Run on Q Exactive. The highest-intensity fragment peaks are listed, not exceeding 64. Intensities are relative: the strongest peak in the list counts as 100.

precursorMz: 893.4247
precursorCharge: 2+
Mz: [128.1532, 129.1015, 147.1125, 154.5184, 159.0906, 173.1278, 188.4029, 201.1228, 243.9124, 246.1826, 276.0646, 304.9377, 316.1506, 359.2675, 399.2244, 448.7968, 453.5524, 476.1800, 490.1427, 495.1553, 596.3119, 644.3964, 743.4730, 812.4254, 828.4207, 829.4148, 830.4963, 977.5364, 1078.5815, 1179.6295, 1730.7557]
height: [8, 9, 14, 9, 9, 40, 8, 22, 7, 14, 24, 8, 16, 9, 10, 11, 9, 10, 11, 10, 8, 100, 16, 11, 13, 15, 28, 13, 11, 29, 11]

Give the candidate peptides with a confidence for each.
#1 TVDC[+57.0215]MTTM[+15.9949]SVPSTLVK, near certain

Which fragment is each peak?
129.1015 is y1-H2O, 147.1125 is y1, 173.1278 is a2, 201.1228 is b2, 246.1826 is y2, 276.0646 is internal-DC[+57.0215], 316.1506 is b3, 359.2675 is y3, 399.2244 is internal-PSTL, 476.1800 is b4, 644.3964 is y6, 743.4730 is y7, 830.4963 is y8, 977.5364 is y9, 1078.5815 is y10, 1179.6295 is y11

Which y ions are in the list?
y1, y2, y3, y6, y7, y8, y9, y10 and y11.